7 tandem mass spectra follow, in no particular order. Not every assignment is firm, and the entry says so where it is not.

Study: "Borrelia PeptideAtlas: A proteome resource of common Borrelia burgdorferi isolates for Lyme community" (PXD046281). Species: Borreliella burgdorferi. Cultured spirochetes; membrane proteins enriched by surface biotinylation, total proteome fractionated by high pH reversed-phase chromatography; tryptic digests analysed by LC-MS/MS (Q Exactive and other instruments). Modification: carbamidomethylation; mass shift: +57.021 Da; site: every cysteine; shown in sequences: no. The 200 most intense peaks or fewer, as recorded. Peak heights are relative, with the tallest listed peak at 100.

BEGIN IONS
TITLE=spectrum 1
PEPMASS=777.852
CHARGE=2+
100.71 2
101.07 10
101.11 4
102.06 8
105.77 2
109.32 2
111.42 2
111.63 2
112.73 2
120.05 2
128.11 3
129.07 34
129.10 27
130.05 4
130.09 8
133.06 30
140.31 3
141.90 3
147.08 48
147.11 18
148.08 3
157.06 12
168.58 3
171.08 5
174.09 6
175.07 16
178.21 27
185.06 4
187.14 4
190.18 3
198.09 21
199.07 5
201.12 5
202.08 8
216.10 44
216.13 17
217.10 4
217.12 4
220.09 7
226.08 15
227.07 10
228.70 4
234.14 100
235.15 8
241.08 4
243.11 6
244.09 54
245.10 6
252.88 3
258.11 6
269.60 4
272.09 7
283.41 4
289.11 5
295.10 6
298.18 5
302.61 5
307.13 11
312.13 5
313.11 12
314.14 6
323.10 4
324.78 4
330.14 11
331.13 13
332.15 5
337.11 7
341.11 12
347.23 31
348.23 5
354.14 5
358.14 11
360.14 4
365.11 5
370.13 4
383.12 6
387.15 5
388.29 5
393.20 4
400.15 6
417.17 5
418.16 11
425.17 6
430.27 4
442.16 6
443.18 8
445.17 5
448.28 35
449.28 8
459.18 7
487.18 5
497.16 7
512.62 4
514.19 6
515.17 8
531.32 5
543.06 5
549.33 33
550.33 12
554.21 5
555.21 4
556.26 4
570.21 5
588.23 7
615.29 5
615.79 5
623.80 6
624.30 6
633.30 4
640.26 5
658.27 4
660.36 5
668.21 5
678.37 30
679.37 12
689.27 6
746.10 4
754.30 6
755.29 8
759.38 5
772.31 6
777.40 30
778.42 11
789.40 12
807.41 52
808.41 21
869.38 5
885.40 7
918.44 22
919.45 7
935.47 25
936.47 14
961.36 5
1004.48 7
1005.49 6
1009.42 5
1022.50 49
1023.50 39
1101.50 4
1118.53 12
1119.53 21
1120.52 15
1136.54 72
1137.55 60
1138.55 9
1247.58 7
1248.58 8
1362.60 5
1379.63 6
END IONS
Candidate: no reliable match

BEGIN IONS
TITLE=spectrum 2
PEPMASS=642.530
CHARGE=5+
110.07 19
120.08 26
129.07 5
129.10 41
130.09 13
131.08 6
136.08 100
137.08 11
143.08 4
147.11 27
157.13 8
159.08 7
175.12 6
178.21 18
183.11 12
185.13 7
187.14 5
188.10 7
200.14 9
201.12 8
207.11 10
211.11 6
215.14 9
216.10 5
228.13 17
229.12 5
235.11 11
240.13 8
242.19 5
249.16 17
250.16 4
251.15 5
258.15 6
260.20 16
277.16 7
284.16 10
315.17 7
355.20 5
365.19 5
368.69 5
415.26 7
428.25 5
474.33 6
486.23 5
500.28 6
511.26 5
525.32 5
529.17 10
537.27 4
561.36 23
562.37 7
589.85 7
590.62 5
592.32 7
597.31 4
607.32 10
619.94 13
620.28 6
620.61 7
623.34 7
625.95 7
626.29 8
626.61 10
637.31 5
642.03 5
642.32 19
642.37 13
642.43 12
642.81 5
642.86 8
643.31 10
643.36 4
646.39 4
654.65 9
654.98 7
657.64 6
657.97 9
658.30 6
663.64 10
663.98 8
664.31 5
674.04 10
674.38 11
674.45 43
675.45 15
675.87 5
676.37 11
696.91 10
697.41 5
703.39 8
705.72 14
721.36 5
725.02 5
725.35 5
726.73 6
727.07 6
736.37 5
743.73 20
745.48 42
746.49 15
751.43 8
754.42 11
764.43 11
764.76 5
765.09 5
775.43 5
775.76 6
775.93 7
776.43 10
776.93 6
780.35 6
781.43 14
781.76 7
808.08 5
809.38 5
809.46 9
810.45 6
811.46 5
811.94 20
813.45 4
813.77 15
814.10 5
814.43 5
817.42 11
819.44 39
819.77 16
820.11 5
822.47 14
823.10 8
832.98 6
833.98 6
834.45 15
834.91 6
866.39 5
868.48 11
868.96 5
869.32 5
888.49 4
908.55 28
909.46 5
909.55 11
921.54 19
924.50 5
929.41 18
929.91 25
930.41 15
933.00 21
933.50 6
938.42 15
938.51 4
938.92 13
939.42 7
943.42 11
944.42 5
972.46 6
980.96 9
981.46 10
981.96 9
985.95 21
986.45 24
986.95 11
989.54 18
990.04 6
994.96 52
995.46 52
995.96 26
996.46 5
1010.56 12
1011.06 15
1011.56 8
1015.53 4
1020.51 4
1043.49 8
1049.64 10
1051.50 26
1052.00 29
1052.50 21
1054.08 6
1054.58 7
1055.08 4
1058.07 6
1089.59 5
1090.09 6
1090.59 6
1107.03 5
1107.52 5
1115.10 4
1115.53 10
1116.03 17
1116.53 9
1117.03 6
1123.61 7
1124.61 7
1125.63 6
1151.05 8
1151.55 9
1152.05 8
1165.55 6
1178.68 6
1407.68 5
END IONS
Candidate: no reliable match

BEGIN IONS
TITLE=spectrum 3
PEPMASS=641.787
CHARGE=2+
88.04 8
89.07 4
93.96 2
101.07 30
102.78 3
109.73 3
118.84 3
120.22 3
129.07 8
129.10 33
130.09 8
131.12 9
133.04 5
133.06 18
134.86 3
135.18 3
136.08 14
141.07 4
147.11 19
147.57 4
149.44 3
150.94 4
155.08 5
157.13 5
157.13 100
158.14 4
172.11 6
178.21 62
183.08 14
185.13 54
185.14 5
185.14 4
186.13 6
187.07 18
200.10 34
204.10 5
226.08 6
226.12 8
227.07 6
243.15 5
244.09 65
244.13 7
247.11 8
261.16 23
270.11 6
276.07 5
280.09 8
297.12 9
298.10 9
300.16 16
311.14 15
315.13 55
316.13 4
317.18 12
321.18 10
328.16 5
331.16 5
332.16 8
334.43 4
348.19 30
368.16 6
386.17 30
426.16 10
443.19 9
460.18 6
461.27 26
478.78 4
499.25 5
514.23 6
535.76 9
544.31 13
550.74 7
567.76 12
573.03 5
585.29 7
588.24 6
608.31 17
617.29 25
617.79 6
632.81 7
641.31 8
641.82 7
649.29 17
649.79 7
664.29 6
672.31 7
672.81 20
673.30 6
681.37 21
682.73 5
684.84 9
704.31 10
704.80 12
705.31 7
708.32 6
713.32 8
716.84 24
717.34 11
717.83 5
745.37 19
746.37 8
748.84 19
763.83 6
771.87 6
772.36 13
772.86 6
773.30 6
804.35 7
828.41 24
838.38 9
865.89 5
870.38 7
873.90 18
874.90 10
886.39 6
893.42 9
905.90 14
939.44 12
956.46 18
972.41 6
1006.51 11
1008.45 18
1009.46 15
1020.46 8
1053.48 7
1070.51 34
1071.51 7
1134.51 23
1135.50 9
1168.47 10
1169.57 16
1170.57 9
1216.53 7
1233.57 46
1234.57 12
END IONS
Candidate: not identified

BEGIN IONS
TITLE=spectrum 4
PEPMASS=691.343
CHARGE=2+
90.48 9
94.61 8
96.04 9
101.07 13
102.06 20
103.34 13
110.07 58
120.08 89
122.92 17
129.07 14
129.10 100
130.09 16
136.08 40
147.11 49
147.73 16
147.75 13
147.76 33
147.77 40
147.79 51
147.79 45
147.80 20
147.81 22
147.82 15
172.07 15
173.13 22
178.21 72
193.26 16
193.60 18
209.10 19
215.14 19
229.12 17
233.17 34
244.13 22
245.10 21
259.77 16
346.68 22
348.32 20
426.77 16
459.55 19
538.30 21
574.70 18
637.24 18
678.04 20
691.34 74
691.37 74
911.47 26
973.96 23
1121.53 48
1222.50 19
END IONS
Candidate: no reliable match

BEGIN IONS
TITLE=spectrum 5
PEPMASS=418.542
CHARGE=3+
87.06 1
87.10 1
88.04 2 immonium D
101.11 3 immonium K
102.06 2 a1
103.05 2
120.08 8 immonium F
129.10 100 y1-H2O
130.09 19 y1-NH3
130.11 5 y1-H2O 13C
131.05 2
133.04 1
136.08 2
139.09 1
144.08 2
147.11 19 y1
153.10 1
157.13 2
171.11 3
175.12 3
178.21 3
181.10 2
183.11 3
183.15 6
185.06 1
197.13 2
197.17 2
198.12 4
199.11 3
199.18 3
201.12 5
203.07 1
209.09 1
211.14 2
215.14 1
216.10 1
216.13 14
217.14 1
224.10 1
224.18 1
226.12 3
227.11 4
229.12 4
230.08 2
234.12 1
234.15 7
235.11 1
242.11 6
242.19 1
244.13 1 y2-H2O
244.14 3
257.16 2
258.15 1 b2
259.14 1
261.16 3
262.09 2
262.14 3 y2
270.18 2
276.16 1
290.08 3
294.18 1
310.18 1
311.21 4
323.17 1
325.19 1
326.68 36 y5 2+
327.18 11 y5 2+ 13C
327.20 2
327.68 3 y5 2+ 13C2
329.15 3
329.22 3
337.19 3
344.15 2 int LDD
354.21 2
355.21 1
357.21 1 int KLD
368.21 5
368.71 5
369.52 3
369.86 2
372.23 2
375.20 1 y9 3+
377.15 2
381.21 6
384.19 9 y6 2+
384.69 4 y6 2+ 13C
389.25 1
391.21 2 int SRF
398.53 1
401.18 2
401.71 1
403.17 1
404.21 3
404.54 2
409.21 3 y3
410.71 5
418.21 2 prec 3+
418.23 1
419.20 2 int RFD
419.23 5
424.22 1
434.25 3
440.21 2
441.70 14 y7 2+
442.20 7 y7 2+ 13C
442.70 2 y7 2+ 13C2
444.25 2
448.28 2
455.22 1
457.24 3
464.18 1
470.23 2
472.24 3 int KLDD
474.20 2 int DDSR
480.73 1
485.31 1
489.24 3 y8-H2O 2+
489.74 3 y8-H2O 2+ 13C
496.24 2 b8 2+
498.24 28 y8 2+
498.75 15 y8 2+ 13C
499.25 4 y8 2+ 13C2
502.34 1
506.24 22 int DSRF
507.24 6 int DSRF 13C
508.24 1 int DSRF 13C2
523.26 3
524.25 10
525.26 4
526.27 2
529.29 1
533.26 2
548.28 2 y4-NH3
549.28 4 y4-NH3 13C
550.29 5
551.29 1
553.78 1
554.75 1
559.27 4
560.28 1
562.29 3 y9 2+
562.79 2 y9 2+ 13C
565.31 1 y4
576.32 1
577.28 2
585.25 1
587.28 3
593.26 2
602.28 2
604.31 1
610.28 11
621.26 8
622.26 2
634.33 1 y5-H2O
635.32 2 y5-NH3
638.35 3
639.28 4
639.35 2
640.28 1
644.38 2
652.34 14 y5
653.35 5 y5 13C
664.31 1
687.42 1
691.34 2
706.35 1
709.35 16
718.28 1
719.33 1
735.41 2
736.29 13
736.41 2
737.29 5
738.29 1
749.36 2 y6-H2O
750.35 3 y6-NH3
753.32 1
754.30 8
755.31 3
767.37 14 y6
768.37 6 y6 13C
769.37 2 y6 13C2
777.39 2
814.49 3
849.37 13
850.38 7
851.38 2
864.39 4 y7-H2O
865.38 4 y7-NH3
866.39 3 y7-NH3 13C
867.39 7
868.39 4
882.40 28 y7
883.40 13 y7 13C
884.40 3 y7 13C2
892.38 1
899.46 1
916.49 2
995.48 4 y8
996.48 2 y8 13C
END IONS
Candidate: [+42.0106]-SKLDDSRFDK picked at isotope +1
Reliability: 99%
Alternative assignments: nothing close
Mods: acetylation on the N-terminus; Monoisotopic mass: 1251.6095 Da; Bond coverage: 9 of 9

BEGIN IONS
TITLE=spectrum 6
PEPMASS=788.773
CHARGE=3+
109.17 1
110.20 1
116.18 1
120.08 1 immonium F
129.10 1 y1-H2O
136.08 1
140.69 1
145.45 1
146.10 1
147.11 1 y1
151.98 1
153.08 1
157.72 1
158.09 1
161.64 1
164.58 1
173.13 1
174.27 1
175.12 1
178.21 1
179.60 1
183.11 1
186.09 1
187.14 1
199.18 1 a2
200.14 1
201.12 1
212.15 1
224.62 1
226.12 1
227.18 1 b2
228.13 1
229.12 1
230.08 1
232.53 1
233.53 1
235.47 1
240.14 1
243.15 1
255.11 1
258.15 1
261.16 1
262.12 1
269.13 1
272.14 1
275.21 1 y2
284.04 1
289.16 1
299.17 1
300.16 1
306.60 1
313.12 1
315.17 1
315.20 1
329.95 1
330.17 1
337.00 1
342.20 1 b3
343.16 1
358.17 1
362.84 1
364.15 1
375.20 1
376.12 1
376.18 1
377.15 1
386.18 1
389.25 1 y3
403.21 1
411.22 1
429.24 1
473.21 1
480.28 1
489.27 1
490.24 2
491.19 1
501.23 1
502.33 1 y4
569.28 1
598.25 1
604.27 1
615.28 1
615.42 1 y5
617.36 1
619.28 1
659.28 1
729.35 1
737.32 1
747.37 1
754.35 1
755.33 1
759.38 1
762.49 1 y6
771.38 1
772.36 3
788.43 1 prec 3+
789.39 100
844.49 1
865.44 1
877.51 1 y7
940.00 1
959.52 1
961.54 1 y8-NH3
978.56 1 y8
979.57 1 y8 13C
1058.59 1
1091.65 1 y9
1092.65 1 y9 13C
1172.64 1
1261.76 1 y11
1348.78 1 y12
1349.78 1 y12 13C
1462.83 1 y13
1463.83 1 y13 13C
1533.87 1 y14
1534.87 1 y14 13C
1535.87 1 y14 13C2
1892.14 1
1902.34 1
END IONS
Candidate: ILDNFNIANSGLITDFLLNKK picked at isotope +1
Reliability: 90%
Alternative assignments: nothing close
Mods: none; Monoisotopic mass: 2362.2896 Da; Bond coverage: 15 of 20

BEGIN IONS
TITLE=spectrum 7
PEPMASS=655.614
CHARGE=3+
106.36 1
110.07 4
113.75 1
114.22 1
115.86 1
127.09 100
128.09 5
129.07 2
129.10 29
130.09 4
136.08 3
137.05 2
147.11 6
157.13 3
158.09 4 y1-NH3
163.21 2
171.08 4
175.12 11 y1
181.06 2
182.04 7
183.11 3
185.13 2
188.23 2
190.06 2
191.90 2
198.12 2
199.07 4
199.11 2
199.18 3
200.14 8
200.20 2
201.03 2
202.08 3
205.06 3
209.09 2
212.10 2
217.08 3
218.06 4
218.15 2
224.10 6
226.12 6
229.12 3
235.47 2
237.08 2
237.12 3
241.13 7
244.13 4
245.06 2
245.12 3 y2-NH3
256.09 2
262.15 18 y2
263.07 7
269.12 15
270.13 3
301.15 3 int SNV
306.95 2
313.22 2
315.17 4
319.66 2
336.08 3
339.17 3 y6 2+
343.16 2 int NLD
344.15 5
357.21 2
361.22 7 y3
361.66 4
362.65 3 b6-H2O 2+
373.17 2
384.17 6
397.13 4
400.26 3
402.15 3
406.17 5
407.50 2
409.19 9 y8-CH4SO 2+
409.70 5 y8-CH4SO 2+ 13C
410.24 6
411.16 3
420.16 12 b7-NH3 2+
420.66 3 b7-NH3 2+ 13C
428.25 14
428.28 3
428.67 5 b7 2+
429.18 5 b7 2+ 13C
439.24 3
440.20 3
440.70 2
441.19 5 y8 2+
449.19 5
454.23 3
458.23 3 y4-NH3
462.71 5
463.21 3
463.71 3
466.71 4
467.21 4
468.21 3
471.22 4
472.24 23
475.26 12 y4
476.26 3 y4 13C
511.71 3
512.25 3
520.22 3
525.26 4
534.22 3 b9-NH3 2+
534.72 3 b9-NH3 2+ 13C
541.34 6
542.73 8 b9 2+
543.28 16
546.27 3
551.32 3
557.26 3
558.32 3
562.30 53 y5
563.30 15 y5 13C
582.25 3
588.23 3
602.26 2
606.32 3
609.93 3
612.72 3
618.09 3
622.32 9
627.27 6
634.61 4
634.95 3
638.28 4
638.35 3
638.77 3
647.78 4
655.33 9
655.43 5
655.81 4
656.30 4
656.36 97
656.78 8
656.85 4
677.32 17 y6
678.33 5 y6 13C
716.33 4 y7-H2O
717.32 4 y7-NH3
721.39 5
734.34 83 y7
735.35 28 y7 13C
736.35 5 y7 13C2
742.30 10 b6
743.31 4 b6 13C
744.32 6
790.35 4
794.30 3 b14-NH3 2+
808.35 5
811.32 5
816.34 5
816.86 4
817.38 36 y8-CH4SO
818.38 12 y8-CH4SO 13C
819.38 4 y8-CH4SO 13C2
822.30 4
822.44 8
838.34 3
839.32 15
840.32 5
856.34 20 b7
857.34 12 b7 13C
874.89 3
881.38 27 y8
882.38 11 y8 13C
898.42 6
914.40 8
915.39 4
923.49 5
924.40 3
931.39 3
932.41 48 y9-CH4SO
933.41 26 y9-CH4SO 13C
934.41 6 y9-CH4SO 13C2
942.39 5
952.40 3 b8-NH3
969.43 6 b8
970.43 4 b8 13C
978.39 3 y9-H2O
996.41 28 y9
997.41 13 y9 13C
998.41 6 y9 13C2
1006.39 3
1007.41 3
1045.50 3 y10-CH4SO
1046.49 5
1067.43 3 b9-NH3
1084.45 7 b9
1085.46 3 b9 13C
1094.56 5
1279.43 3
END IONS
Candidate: [+42.0106]-PN[+0.9840]KDDENLDM[+15.9949]GDSNVSR
Reliability: 85%
Alternative assignments: [+42.0106]-PNKDDEN[+0.9840]LDM[+15.9949]GDSNVSR [10%]
The peaks do not settle the modification site.
Mods: acetylation on the N-terminus, deamidation on N2 and oxidation on M10; Monoisotopic mass: 1963.8065 Da; Bond coverage: 11 of 16